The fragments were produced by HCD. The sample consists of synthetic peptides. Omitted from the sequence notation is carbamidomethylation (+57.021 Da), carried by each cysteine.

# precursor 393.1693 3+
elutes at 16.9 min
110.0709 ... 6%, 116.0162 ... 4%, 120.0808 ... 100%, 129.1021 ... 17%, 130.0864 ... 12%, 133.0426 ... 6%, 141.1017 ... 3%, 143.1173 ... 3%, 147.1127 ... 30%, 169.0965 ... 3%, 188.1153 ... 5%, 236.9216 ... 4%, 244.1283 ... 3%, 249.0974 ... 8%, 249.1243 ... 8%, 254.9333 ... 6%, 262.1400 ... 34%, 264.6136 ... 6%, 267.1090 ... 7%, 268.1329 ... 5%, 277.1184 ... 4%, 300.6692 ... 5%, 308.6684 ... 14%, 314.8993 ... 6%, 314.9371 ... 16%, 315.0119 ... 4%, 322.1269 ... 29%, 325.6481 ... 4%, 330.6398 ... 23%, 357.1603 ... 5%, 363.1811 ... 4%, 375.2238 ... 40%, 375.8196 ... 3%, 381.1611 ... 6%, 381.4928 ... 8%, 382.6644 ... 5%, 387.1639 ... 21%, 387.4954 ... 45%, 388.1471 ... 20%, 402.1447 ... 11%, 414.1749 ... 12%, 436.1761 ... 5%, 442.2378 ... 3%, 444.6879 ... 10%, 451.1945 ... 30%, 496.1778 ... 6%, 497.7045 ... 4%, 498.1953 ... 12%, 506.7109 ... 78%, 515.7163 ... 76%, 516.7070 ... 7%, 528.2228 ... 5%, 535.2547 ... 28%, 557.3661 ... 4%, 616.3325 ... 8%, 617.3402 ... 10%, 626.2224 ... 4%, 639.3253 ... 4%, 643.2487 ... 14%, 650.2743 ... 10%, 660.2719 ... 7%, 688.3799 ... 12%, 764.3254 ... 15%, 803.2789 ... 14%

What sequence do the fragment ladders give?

From precursor m/z 393.1693 and charge 3+, the neutral mass comes to 1176.486 Da.

Start at 19.018 (water plus a proton) and follow the y series from the C-terminus:
y1 147.1127: +128.0949 = K
y2 262.1400: +115.0273 = D
y3 375.2238: +113.0838 = L/I
y4 535.2547: +160.0309 = C(+57.02)
y5 650.2743: +115.0196 = D
y6 764.3254: +114.0511 = N
MH+ minus the last y ion: 413.17 = residues not identified by this step

b ions: N-terminus first, starting mass one proton (1.007):
b2 277.1184: +276.1111 = a gap that may be E + F (this step gives no order)
b3 414.1749: +137.0565 = H
b4 528.2228: +114.0479 = N
b5 643.2487: +115.0259 = D
b6 803.2789: +160.0302 = C(+57.02)
(MH+ - H2O) less the final b ion: 356.20 = residues not identified by this step

Result: <276.1111>HNDCLDK, incomplete where a mass is shown. Mass does not tell L from I, so L stands for either.

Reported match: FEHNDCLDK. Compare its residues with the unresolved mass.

276.1111 Da is FE, whose residues add up to 276.111.
Calculated mass 1176.487 Da; observed 1176.486 Da.

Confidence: near certain
Labelled peaks: imm. F (120.08), y8-H2O++ (506.71), y8++ (515.72), p-NH3+++ (387.50), y3 (375.22), y2 (262.14), y1 (147.11), y7++ (451.19), b5++ (322.13), y4 (535.25), p-H2O+++ (387.16), y1-H2O (129.10), y6 (764.33), b6 (803.28), b5 (643.25), y1-NH3 (130.09), b3 (414.17), b6++ (402.14), y5 (650.27), a2 (249.12), int. EH-H2O (249.10), int. EH (267.11), imm. C(cam) (133.04), b4++ (264.61), imm. H (110.07), int. EHND (496.18), y3++ (188.12), y6++ (382.66), b4 (528.22), y4++ (268.13), b5-NH3 (626.22), y5++ (325.65), b2 (277.12), y2-H2O (244.13)